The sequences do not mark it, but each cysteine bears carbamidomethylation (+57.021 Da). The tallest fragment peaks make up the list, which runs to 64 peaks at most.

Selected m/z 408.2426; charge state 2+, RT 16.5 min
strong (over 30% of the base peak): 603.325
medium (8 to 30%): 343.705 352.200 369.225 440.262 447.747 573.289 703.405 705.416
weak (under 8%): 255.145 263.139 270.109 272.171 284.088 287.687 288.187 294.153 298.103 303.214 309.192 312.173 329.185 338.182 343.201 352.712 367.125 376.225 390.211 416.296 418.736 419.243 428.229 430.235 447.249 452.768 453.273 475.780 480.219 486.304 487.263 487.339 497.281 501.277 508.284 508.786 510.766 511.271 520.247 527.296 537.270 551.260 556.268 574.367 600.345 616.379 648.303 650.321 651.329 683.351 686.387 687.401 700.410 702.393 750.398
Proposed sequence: LVYAPPR (very strong)
PTMs: none
Molecular formula: C39H62N10O9
Cleavages seen: 5 of 6
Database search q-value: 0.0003
Organism: Myxococcus xanthus
Precursor neutral mass: 814.471 Da
Residues whose order the peaks leave open: P6-R7
Interpreted peaks: 255.15 (y2-NH3); 263.14 (VY internal); 272.17 (y2); 352.20 (y3-NH3); 369.23 (y3); 376.23 (b3); 440.26 (y4); 603.33 (y5); 702.39 (y6)
Likely also present: EGESIESALKR, 3+, precursor 406.88. Ions: 303.21 (y2); 416.30 (y3); 487.34 (y4); 574.37 (y5); 703.41 (y6)

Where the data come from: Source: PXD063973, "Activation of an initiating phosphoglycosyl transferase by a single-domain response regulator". The biological material was derived from Myxococcus xanthus DK 1622. Peptides were generated by digestion with trypsin. The instrument was Orbitrap Exploris 480, and the fragmentation method was HCD.